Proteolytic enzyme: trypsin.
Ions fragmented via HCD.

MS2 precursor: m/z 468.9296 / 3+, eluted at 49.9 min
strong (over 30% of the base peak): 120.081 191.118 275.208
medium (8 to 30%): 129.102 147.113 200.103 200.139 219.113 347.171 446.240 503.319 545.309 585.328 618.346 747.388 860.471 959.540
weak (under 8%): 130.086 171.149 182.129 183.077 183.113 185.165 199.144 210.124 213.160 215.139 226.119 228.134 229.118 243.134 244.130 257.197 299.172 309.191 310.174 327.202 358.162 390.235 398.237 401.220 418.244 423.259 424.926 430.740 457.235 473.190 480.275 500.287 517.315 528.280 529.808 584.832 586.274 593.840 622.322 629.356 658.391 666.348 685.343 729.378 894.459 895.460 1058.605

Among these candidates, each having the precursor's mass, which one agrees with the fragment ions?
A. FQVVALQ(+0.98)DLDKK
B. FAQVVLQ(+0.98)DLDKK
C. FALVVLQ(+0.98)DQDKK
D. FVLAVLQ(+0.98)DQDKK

Select B (FAQVVLQ(+0.98)DLDKK).

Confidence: almost certain, 99%
Explained peaks:
- 120.081: imm. F
- 191.118: a2
- 275.208: y2
- 219.113: b2
- 860.471: y7
- 747.388: y6
- 618.346: y5
- 959.540: y8
- 347.171: b3
- 200.103: int AQ
- 129.102: y1-H2O
- 446.240: b4
- 585.328: y10-NH3++
- 503.319: y4
- 147.113: y1
- 545.309: b5
- 200.139: int QV-CO
- 299.172: int AQV
- 629.356: y11++
- 228.134: int QV
- 584.832: y10-H2O++
- 171.149: int VV-CO
- 729.378: y6-H2O
- 1058.605: y9
- 390.235: y3
- 257.197: y2-H2O
- 199.144: int VV
- 358.162: int LQ(+0.98)D
- 243.134: int LQ(+0.98)
- 529.808: y9++
- 593.840: y10++
- 418.244: a4
- 244.130: int DK
- 130.086: y1-NH3
- 185.165: int VL-CO
- 327.202: int QVV
- 528.280: b5-NH3
- 473.190: int Q(+0.98)DLD
- 658.391: b6
- 213.160: int VL
- 430.740: y7++
- 398.237: int AQVV
- 215.139: int LQ(+0.98)-CO
- 229.118: int DL
- 517.315: a5
- 480.275: y8++